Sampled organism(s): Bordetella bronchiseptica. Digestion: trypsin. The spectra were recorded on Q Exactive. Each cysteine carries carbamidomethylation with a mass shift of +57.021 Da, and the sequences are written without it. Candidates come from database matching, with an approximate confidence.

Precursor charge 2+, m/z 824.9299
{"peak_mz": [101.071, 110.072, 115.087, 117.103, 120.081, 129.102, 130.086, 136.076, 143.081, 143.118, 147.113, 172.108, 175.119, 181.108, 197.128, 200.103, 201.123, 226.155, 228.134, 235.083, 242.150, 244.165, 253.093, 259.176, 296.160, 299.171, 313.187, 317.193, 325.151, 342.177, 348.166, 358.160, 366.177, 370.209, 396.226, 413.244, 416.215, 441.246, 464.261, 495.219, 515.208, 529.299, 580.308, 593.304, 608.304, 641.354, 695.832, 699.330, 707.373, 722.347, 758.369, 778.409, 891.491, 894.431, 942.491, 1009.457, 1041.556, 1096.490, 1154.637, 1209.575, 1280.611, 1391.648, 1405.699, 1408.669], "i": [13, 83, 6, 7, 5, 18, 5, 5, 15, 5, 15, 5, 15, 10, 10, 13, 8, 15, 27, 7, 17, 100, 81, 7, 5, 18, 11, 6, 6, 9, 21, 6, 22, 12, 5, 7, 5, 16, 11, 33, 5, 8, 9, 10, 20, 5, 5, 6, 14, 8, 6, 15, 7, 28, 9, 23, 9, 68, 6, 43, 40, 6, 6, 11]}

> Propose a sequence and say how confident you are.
{"HDIEIVAINDLGDPK": "confident"}

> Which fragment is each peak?
110.072 immonium H, 129.102 y1-H2O, 130.086 y1-NH3, 147.113 y1, 226.155 y2-H2O, 228.134 internal-IN, 235.083 b2-H2O, 244.165 y2, 253.093 b2, 299.171 internal-AIN, 348.166 b3-H2O, 358.160 internal-DIE, 366.177 b3, 416.215 y4, 495.219 b4, 529.299 y5, 580.308 a5, 608.304 b5, 707.373 b6, 758.369 y7, 778.409 b7, 891.491 b8, 942.491 y9, 1041.556 y10, 1154.637 y11, 1405.699 b13
Apparently also in the isolation window: AAVQALSDATEEFAAR, charge 2, m/z 825.41; its peaks: 143.081 b2, 175.119 y1, 242.150 b3, 317.193 y3, 370.209 b4, 441.246 b5, 464.261 y4, 593.304 y5, 722.347 y6, 894.431 y8, 1009.457 y9, 1096.490 y10, 1209.575 y11, 1280.611 y12, 1408.669 y13